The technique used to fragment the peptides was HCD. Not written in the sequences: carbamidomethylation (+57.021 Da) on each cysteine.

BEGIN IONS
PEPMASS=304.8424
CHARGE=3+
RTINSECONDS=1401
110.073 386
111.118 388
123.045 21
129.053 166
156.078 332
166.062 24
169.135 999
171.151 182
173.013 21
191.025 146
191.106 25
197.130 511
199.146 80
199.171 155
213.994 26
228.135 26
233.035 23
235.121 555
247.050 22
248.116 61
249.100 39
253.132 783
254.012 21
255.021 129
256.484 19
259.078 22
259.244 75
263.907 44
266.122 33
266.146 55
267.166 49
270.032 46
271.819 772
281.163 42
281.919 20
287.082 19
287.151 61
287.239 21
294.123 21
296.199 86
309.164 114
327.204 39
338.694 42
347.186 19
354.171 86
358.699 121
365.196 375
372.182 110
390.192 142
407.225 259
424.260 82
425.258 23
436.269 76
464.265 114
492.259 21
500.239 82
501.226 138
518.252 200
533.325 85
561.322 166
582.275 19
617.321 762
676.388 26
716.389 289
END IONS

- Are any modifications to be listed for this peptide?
  The answer is no.

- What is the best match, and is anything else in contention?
  VPVVQHPH - secure, 99%

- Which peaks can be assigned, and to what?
  a(2) 169.135 | y(2) 253.132 | y(7)^3 271.819 | y(5) 617.321 | y(2)-H2O 235.121 | b(2) 197.130 | immonium H 110.073 | internal VQH 365.196 | y(1) 156.078 | y(6) 716.389 | y(7)^2 407.225 | y(4) 518.252 | internal VV-CO 171.151 | internal PVVQH 561.322 | y(3) 390.192 | y(4)-NH3 501.226 | y(6)^2 358.699 | y(5)^2 309.164 | internal VVQH 464.265 | y(3)-H2O 372.182 | b(3) 296.199 | internal PVVQ 424.260 | y(4)-H2O 500.239 | internal VV 199.146 | internal VVQ 327.204 | internal VQ 228.135